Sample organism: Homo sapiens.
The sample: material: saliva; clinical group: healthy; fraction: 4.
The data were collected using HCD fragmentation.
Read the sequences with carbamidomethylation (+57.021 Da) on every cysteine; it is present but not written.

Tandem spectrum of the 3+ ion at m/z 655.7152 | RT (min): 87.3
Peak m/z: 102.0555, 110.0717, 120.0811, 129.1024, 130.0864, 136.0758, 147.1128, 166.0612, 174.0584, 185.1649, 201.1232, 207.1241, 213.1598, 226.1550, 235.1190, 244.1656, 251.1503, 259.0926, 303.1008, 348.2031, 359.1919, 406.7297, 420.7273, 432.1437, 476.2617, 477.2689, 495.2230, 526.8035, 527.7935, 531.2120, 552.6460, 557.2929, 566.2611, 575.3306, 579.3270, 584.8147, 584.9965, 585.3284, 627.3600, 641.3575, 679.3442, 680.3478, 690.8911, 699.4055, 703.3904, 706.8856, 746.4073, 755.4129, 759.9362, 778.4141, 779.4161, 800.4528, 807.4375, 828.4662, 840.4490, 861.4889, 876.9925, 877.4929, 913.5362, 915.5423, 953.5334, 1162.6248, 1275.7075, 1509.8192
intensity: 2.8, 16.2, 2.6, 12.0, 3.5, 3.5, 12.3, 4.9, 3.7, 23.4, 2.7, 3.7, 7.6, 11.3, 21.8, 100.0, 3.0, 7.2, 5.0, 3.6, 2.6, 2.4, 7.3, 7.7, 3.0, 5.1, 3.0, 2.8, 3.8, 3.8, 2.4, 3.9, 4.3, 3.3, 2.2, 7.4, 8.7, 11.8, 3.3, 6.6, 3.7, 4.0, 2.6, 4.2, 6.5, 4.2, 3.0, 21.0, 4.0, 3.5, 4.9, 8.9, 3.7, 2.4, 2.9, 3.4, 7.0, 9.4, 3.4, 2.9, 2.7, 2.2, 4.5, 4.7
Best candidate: VLPHLQVQHLTGGLIDPK
Confidence: 99%
Mods: none
Error: +1.5 ppm
Explained intensity: 66%
Protein: Envoplakin (EVPL, Q92817)
Observed mass: 1964.124 Da
Stretches of unproven order: V1-L2, Q6-Q8
Explained peaks:
* 244.1656 = y2
* 185.1649 = a2
* 235.1190 = int. PH
* 110.0717 = imm(H)
* 147.1128 = y1
* 129.1024 = y1-H2O
* 585.3284 = y16+++ M+1
* 226.1550 = y2-H2O
* 877.4929 = y16++ M+1
* 800.4528 = y8
* 584.9965 = y16+++
* 213.1598 = b2
* 876.9925 = y16++
* 703.3904 = y13++
* 699.4055 = y7
* 759.9362 = y14++
* 207.1241 = int. PH-CO
* 348.2031 = int. LPH
* 130.0864 = y1-NH3
* 913.5362 = y9
* 861.4889 = b16++
* 575.3306 = int. PHLQV
* 251.1503 = int. HL
* 476.2617 = int. PHLQ
* 915.5423 = b8
* 526.8035 = b9++
* 359.1919 = y3
* 690.8911 = b13++
* 828.4662 = y15++
* 552.6460 = y15+++